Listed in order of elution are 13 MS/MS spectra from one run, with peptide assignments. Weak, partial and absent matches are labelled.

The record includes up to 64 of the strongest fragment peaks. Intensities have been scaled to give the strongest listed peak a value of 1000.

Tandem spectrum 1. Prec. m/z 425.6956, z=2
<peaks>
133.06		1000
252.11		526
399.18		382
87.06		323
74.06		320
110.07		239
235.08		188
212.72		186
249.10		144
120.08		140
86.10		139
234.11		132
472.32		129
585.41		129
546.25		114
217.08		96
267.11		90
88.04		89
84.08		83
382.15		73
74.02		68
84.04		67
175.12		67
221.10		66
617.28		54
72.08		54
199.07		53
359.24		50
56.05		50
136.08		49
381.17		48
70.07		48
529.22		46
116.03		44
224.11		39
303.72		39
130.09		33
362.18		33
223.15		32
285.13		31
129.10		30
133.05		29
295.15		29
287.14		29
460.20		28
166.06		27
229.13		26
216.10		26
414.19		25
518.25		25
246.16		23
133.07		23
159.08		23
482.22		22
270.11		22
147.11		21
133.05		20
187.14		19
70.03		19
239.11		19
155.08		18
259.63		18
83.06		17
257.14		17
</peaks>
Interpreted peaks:
mz,ion
133.06,y1
252.11,b2
399.18,b3
87.06,a1
74.06,imm(T)
110.07,imm(H)
235.08,b2-17
120.08,imm(F)
234.11,y2
546.25,b4
217.08,y2-17
382.15,b3-17
617.28,b5
381.17,b3-18
529.22,b4-17
116.03,y1-17
224.11,a2
285.13,int HF
295.15,int FF
287.14,y3-18
216.10,y2-18
518.25,a4
257.14,int HF-28
Candidates:
1) NHFFATN, probability 99%
Calculated monoisotopic mass: 849.3770 Da; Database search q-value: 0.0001; Residues the ladder does not order: N1-H2

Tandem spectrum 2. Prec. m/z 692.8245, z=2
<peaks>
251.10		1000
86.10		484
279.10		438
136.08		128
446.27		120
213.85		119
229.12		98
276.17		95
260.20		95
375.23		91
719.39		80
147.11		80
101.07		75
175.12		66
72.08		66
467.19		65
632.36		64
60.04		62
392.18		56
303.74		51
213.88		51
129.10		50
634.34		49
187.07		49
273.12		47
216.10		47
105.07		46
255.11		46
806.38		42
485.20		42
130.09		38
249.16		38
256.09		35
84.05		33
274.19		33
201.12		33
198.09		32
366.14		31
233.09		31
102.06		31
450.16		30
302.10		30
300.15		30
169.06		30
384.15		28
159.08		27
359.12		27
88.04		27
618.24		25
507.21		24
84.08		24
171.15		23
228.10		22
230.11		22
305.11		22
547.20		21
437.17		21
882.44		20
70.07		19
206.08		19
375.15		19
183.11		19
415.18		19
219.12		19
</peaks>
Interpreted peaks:
mz,ion
136.08,imm(Y)
446.27,y4
276.17,y2
375.23,y3
719.39,y6
101.07,imm(Q)
175.12,y1
72.08,imm(V)
632.36,y5
60.04,imm(S)
187.07,b2
273.12,int GSQ
255.11,int GSQ-18
485.20,b5-18
256.09,b3-18
84.05,imm(E-18)
102.06,a1
169.06,b2-18
384.15,b4-18
159.08,a2
882.44,y7
Candidates:
1) EGSQTYSWAVTR, probability 90%
Calculated monoisotopic mass: 1383.6419 Da; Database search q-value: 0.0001; Residues the ladder does not order: E1-G2, S3-T5

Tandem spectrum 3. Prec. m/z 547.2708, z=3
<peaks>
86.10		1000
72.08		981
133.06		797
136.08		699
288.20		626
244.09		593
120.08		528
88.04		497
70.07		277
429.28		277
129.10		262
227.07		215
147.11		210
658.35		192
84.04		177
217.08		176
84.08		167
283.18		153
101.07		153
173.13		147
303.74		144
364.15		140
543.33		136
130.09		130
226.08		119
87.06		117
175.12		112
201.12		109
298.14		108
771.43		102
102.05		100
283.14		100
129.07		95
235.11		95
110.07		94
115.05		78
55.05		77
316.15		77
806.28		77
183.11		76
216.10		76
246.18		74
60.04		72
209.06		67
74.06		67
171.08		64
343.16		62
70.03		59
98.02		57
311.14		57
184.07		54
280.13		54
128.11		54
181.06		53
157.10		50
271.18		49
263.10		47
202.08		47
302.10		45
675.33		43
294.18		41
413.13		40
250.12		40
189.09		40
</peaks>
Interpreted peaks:
mz,ion
86.10,imm(L/I)
72.08,imm(V)
136.08,imm(Y)
244.09,b2
120.08,imm(F)
88.04,a1
70.07,imm(P)
429.28,y4
129.10,y1-18
227.07,b2-17
147.11,y1
658.35,y6
84.04,imm(Q-17)
217.08,int TD
84.08,imm(K-17)
283.18,int PGK
101.07,imm(Q)
173.13,int VT-28
364.15,int TDF
543.33,y5
130.09,y1-17
226.08,b2-18
87.06,imm(N)
201.12,int VT
298.14,int VTD-18
771.43,y7
283.14,int FY-28
235.11,int DF-28
316.15,int VTD
183.11,int VT-18
216.10,a2
74.06,y1^2
343.16,b3
311.14,int FY
263.10,int DF
189.09,int TD-28
Candidates:
1) DQVTDFYLDNPGKK, probability 99%
Calculated monoisotopic mass: 1638.7890 Da; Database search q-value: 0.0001; Species: Fructobacillus tropaeoli; Residues the ladder does not order: D1-Q2, T4-Y7, P11-K13

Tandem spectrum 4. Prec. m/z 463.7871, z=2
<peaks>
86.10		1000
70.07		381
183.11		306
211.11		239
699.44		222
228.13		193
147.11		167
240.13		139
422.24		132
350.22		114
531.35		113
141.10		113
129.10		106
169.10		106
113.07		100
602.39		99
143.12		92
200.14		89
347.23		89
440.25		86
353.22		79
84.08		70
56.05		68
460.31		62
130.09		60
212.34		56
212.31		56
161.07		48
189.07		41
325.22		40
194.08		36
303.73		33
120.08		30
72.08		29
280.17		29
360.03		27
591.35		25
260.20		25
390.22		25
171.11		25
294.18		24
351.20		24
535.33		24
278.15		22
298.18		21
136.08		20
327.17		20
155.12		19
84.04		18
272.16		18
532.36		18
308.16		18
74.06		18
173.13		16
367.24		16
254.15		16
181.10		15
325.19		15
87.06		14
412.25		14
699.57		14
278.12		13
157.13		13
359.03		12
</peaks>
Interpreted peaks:
mz,ion
86.10,imm(L/I)
70.07,imm(P)
211.11,b2-17
699.44,y7
228.13,b2
147.11,y1
240.13,int PAA
350.22,y7^2
531.35,y5
141.10,int PA-28
129.10,y1-18
169.10,int PA
602.39,y6
200.14,a2
347.23,y3
440.25,int PAALS
353.22,int PAAL
84.08,imm(K-17)
460.31,y4
130.09,y1-17
260.20,y2
272.16,int ALS
308.16,b3-17
254.15,int ALS-18
325.19,b3
87.06,imm(N)
Candidates:
1) LNPAALSIK, probability 99%
Calculated monoisotopic mass: 925.5597 Da; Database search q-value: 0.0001; Species: Fructobacillus tropaeoli; Residues the ladder does not order: L1-N2

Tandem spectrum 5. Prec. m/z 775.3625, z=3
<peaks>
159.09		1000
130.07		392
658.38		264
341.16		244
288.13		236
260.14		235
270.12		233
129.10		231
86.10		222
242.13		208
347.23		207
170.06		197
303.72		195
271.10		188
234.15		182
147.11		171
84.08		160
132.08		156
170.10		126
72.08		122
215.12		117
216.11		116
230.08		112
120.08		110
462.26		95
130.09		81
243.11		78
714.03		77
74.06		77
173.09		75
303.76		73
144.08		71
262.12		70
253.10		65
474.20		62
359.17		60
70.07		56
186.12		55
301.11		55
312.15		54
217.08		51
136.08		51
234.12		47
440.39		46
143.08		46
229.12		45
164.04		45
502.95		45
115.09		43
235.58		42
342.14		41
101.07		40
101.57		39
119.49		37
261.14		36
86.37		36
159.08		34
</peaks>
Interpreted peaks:
mz,ion
159.09,imm(W)
658.38,y6
341.16,b3-18
288.13,b2
260.14,a2
270.12,b2-18
129.10,y1-18
86.10,imm(L/I)
347.23,y3
234.15,y2
147.11,y1
84.08,imm(K-17)
72.08,imm(V)
230.08,int DN
120.08,imm(F)
462.26,y4
130.09,y1-17
74.06,y1^2
173.09,int TA
262.12,int NF
359.17,b3
70.07,imm(P)
186.12,int GK
301.11,int ADN
312.15,int PVD
217.08,int TD
143.08,int AA
229.12,int DL
115.09,int AA-28
Candidates:
1) WTAADNFSGATDEDGKPVDLSK, probability 90%
Calculated monoisotopic mass: 2323.0604 Da; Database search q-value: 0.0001; Species: Fructobacillus tropaeoli; Residues the ladder does not order: W1-T2, A4-K16, P17-V18

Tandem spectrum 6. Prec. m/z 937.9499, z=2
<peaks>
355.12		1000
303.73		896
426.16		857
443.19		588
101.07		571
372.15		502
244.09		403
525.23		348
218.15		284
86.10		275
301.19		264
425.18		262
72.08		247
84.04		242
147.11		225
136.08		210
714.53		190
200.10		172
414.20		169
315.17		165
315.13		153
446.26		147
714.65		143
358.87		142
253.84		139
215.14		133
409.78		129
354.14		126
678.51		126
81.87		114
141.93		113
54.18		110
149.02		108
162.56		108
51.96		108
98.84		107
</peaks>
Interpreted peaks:
mz,ion
355.12,b3-17
426.16,b4-17
443.19,b4
101.07,a1
372.15,b3
244.09,b2
525.23,b5-17
218.15,y2
86.10,imm(L/I)
425.18,b4-18
72.08,imm(V)
84.04,imm(Q-17)
147.11,y1
200.10,int QA
414.20,int DQAV
315.13,int DQA
446.26,y4
354.14,b3-18
Candidates:
1) QDQAVDATLTGVDDDLAK, probability 90%
Calculated monoisotopic mass: 1873.8905 Da; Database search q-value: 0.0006; Species: Fructobacillus tropaeoli; Residues the ladder does not order: Q1-D2, V5-D14, D15-L16

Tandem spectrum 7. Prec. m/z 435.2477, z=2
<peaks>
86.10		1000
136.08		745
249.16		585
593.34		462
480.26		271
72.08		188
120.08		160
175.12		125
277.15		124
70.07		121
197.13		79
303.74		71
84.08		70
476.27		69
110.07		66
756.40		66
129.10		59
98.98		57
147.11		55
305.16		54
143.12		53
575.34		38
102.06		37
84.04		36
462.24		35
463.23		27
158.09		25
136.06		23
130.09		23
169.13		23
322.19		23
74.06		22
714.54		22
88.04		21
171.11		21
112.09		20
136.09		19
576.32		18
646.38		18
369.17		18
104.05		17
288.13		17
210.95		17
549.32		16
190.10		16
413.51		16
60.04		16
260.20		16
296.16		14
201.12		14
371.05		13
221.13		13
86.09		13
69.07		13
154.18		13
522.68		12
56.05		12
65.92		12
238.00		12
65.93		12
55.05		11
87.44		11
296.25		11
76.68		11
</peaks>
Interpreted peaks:
mz,ion
86.10,imm(L/I)
136.08,imm(Y)
249.16,a2
593.34,y5
480.26,y4
120.08,imm(F)
175.12,y1
277.15,b2
756.40,y6
305.16,y2-17
143.12,int LG-28
462.24,y4-18
463.23,y4-17
158.09,y1-17
322.19,y2
74.06,imm(T)
171.11,int LG
112.09,imm(R-17)
576.32,y5-17
Candidates:
1) LYLGTFR, probability 99%
Calculated monoisotopic mass: 868.4807 Da; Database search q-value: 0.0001; Residues the ladder does not order: G4-T5

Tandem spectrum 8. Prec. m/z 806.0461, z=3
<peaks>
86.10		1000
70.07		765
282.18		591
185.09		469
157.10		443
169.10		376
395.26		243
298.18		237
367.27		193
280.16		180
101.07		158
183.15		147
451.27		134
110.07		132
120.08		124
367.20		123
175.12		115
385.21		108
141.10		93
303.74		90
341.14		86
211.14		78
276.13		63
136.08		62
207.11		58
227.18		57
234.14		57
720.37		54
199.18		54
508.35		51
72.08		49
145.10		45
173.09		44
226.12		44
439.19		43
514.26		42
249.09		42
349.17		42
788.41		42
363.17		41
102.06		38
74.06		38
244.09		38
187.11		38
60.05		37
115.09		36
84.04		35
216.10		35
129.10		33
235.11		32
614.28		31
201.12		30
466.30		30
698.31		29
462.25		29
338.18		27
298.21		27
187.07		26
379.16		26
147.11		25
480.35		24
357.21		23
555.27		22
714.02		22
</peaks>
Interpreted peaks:
mz,ion
86.10,imm(L/I)
70.07,imm(P)
185.09,b2
157.10,a2
298.18,b3
280.16,b3-18
101.07,imm(Q)
183.15,int PL-28
451.27,y3
110.07,imm(H)
120.08,imm(F)
367.20,b4-18
175.12,y1
385.21,b4
211.14,int PL
276.13,int FQ
136.08,imm(Y)
207.11,int SF-28
720.37,y6
145.10,int AT-28
173.09,int AT
439.19,int FQY
514.26,b5-18
363.17,int SFQ
74.06,imm(T)
60.05,a1
84.04,imm(Q-17)
216.10,int SQ
235.11,int SF
201.12,int LS
338.18,y2
379.16,int QYS
357.21,a4
Candidates:
1) SPLSFQYSQATAHDYGPDLYR, probability 90%
Calculated monoisotopic mass: 2415.1131 Da; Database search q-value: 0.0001; Species: Fructobacillus tropaeoli; Residues the ladder does not order: S1-P2, F5-Y15, G16-D18

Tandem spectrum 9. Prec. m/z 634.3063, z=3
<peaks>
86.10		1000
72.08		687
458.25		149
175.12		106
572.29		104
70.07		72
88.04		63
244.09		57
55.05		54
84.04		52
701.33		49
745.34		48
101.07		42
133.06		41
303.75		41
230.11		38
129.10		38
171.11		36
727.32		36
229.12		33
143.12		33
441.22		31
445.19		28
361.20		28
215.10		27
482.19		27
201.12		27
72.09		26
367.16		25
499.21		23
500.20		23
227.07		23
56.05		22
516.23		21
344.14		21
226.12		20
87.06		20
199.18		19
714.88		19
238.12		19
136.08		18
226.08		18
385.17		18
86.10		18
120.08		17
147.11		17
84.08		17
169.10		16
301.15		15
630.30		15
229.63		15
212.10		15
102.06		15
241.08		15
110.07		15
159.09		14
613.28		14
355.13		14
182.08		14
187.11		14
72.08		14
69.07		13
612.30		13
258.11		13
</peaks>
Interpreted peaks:
mz,ion
86.10,imm(L/I)
72.08,imm(V)
458.25,y3
175.12,y1
572.29,y4
70.07,imm(P)
88.04,imm(D)
244.09,int DQ
84.04,imm(E-18)
701.33,y5
745.34,b7
101.07,a1
230.11,b2
727.32,b7-18
229.12,int DL
441.22,y3-17
445.19,int TDLD
361.20,y2
215.10,int VD
201.12,int DL-28
499.21,b5-18
500.20,b5-17
344.14,int DLD
87.06,imm(N)
385.17,b4-17
301.15,b3
630.30,b6
229.63,y3^2
212.10,b2-18
102.06,imm(E)
159.09,imm(W)
613.28,b6-17
187.11,int VD-28
612.30,b6-18
258.11,int QE
Candidates:
1) QTATDLDLVDQENPWR, probability 99%
Calculated monoisotopic mass: 1899.8963 Da; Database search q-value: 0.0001; Species: Fructobacillus tropaeoli; Residues the ladder does not order: Q1-T2, T4-L6, L8-Q11

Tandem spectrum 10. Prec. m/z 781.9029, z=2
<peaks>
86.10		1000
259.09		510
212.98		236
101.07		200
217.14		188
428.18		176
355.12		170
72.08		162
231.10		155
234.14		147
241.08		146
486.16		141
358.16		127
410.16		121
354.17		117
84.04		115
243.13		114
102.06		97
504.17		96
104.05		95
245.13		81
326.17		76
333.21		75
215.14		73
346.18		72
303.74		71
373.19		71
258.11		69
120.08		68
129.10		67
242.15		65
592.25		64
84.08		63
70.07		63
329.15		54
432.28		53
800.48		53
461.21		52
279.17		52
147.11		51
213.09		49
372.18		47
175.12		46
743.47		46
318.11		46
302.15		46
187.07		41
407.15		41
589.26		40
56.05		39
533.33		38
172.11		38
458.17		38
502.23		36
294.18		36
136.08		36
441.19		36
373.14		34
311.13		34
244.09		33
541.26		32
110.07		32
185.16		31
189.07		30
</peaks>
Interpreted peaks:
mz,ion
86.10,imm(L/I)
259.09,b2
72.08,imm(V)
231.10,a2
234.14,y2
241.08,b2-18
358.16,int IED
354.17,b3-18
84.04,imm(E-18)
243.13,int EI
102.06,a1
333.21,y3
215.14,int LT
120.08,imm(F)
129.10,y1-18
84.08,imm(K-17)
70.07,imm(P)
432.28,y4
800.48,y8
147.11,y1
372.18,b3
743.47,y7
302.15,int FGP
533.33,y5
Candidates:
1) EEIEDFGPLTVVSK, probability 99%
Calculated monoisotopic mass: 1561.7876 Da; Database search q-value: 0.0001; Residues the ladder does not order: E4-F6, P8-L9
Another precursor seems to contribute: MLQEAVDALMDNGR [z=2] - y1 175.12, b2 245.13, y3 346.18, b3 373.19, y4 461.21, b4 502.23, y5 592.25

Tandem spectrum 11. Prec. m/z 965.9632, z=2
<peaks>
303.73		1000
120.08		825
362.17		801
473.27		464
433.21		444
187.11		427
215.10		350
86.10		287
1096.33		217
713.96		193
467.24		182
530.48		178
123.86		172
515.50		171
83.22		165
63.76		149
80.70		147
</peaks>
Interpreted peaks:
mz,ion
120.08,imm(F)
362.17,b3
473.27,y4
433.21,b4
187.11,a2
215.10,b2
Candidates:
1) DVFAAGDSATVFYNPTQK, probability 60%

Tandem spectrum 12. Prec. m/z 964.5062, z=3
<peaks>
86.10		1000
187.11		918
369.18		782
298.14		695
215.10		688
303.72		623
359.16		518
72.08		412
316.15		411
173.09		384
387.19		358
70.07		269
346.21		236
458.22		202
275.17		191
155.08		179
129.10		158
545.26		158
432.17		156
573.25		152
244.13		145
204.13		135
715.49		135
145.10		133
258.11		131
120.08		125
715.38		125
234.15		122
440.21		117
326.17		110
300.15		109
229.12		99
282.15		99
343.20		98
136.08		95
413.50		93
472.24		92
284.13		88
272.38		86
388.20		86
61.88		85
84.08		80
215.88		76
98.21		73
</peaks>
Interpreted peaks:
mz,ion
86.10,imm(L/I)
187.11,a2
369.18,b4-18
298.14,b3-18
215.10,b2
359.16,int TAAD
72.08,imm(V)
316.15,b3
173.09,int TA
387.19,b4
70.07,imm(P)
346.21,y4
458.22,b5
275.17,y3
155.08,int TA-18
129.10,y1-18
573.25,b6
244.13,int TAA
204.13,y2
145.10,int TA-28
258.11,int AAD
440.21,b5-18
326.17,int PDL
300.15,int ADL
229.12,int DL
343.20,int VTAA
84.08,imm(K-17)
Candidates:
1) DVTAADLTGSADIEVLNPDLHIATLAAGK, probability 90%
Calculated monoisotopic mass: 2890.4924 Da; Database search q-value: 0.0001; Species: Fructobacillus tropaeoli; Residues the ladder does not order: D1-V2, L7-L25, G28-K29

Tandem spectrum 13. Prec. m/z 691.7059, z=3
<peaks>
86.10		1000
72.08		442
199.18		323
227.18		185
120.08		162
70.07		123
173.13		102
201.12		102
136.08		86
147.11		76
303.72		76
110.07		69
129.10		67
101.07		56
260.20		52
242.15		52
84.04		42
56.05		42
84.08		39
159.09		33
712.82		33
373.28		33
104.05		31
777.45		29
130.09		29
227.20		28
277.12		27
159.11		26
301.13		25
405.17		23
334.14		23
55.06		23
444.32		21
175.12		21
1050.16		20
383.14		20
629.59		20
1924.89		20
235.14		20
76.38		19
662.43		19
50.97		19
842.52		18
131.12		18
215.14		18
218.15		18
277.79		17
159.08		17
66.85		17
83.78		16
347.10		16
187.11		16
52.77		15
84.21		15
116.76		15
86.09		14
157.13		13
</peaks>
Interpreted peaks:
mz,ion
86.10,imm(L/I)
72.08,imm(V)
199.18,a2
227.18,b2
120.08,imm(F)
136.08,imm(Y)
147.11,y1
110.07,imm(H)
129.10,y1-18
101.07,imm(Q)
260.20,y2
242.15,int LQ
84.04,imm(E-18)
84.08,imm(K-17)
373.28,y3
777.45,y7
130.09,y1-17
301.13,int YH
405.17,int DAFA
334.14,int DAF
444.32,y4
662.43,y6
Candidates:
1) LLLQYHENDAVDAFALLK, probability 90%
Calculated monoisotopic mass: 2072.0942 Da; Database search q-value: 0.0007; Residues the ladder does not order: L3-V11, A13-F14

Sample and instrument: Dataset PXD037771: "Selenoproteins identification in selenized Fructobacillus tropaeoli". Sample species: Fructobacillus tropaeoli. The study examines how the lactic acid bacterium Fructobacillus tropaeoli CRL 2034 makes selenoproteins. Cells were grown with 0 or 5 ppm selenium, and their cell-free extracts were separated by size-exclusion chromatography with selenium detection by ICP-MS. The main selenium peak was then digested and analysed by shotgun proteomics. Conditions of this sample: strain: CRL 2034; material: cell-free extract; medium: MRSf; time: 24 h growth; extract: size-exclusion chromatography selenium peak fraction, trypsin digest. The peptides come from proteins digested with trypsin. Instrument = Q Exactive HF; fragmentation = HCD.